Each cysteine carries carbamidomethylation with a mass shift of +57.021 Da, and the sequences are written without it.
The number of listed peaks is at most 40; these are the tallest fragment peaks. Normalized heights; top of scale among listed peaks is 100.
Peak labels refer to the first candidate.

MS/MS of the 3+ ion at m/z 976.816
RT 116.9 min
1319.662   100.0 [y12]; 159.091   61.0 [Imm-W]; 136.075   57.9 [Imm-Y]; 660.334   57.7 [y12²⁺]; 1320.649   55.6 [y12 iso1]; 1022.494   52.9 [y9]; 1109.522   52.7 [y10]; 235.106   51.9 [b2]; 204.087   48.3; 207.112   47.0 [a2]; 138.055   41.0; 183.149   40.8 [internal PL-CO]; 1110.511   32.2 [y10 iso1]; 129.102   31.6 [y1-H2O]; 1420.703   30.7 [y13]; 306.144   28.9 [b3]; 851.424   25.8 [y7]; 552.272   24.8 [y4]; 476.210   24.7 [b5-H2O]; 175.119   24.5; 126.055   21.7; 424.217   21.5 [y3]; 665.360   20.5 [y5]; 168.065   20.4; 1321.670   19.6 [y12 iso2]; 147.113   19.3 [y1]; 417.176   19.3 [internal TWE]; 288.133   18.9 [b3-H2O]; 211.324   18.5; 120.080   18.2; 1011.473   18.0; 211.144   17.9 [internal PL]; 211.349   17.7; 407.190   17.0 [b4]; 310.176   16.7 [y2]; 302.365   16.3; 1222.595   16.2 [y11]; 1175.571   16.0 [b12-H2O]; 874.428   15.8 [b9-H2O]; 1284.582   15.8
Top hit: AYATSPTSITVTWETPLSGNGEIQNYK [confident]
Mods: none
Theoretical neutral mass: 2927.4189 Da
Bond coverage: 14 of 26
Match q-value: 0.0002
Residues whose order the peaks leave open: A1-Y2, S5-E14, G19-N20, G21-E22

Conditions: The study's record names Mus musculus and Rattus norvegicus. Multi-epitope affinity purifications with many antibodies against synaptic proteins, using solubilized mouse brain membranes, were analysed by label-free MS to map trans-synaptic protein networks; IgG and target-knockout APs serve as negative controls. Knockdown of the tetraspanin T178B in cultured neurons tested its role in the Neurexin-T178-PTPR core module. Sample details: material: brain membrane fraction; treatment: none (input membranes); method: Q Exactive HF-X, HCD top25. The protease used was trypsin. Precursor fragmentation: HCD.